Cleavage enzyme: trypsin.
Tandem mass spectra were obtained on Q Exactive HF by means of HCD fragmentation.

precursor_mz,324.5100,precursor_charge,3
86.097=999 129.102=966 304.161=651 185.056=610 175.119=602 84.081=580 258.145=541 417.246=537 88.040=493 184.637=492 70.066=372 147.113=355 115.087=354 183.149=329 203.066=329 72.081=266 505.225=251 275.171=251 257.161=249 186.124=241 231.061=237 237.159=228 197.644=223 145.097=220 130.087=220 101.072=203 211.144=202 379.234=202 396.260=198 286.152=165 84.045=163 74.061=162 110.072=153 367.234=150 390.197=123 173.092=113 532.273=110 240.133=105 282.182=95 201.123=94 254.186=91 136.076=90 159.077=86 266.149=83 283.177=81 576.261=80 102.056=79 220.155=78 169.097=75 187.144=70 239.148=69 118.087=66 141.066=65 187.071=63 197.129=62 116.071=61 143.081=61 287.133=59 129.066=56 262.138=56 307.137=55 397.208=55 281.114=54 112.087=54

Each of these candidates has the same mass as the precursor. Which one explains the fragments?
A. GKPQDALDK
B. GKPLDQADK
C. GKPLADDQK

It's C: GKPLADDQK. Matched b and y ions: 5 for A, 7 for B and 9 for C.

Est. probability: 99%
Ions assigned:
y1 147.113
y1^2 74.061
y2 275.171
y3 390.197
y4 505.225
y5 576.261
b2 186.124
b3 283.177
b4 396.260
y1-H2O 129.102
y1-NH3 130.087
y2-H2O 257.161
y2-NH3 258.145
b2-NH3 169.097
b3-NH3 266.149
b4-NH3 379.234
PLA internal 282.182
PLAD internal 397.208
imm(P) 70.066
imm(Q-NH3) 84.045
imm(K-NH3) 84.081
imm(L/I) 86.097
imm(D) 88.040
imm(Q) 101.072